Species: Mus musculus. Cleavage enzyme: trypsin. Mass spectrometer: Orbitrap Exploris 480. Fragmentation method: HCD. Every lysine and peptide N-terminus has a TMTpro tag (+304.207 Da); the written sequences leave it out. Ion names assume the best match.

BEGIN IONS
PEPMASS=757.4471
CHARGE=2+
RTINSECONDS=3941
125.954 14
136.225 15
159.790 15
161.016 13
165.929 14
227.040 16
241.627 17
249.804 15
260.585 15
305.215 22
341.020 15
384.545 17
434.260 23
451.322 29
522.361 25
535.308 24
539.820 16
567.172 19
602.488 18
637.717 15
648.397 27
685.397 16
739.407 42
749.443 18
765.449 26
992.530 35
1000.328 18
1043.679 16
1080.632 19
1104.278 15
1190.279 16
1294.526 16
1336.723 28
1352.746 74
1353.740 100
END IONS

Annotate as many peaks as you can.
intact tag 305.215
b1 434.260
y1 451.322
y2 522.361
b2 535.308
b3 648.397
b4 749.443
y4 765.449
b6 992.530
y7 1080.632

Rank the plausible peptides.
ETLTNEAK
P(correct): 0.99

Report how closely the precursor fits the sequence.
Referenced to the computed m/z of 757.4395, the error is +10.0 ppm.

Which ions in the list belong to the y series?
y1, y2, y4 and y7.

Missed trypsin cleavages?
No site was missed.

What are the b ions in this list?
b1, b2, b3, b4 and b6.